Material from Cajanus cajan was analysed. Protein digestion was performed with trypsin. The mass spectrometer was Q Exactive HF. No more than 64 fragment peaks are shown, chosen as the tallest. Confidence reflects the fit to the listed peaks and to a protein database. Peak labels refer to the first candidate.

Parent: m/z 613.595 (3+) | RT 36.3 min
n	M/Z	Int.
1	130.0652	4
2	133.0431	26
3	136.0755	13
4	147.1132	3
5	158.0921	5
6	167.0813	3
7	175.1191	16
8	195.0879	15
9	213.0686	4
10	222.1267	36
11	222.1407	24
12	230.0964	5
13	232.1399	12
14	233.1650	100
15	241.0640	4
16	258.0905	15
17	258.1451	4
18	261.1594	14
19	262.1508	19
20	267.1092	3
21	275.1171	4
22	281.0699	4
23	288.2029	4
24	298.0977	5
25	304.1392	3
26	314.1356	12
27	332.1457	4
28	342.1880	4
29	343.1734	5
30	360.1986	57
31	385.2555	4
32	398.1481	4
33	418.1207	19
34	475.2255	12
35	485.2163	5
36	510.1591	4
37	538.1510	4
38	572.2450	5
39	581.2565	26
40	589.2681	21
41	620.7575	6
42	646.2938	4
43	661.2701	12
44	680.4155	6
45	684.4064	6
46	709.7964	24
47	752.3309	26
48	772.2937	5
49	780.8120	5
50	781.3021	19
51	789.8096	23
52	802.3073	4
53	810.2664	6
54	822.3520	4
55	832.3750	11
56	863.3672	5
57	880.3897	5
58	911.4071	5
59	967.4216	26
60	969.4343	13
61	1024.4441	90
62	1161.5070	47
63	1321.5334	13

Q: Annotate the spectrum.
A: 133.0431 = C(cam) immonium; 136.0755 = Y immonium; 158.0921 = y1-NH3; 175.1191 = y1; 195.0879 = internal-HG; 230.0964 = internal-C[Carbamidomethyl]P-CO; 232.1399 = y2; 233.1650 = a2; 258.0905 = internal-C[Carbamidomethyl]P; 261.1594 = b2; 298.0977 = internal-C[Carbamidomethyl]H; 342.1880 = y3-H2O; 343.1734 = y3-NH3; 360.1986 = y3; 418.1207 = internal-C[Carbamidomethyl]PC[Carbamidomethyl]; 475.2255 = y4; 572.2450 = y5-NH3; 581.2565 = y10++; 589.2681 = y5; 661.2701 = y11++; 709.7964 = y12++; 752.3309 = y6; 780.8120 = y13-H2O++; 781.3021 = y13-NH3++; 789.8096 = y13++; 863.3672 = y7-NH3; 880.3897 = y7; 967.4216 = y8; 1024.4441 = y9; 1161.5070 = y10; 1321.5334 = y11

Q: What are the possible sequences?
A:
#1 FIC[Carbamidomethyl]PC[Carbamidomethyl]HGSQYNDQGR | 0.99

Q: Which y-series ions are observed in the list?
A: y1, y2, y3, y4, y5, y6, y7, y8, y9, y10, y11, y12 and y13.

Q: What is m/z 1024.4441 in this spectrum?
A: For m/z 1024.4441, the assignment is y9: the last 9 residues (GSQYNDQGR), charge 1+.

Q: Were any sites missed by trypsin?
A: No missed cleavages.

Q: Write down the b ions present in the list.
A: b2.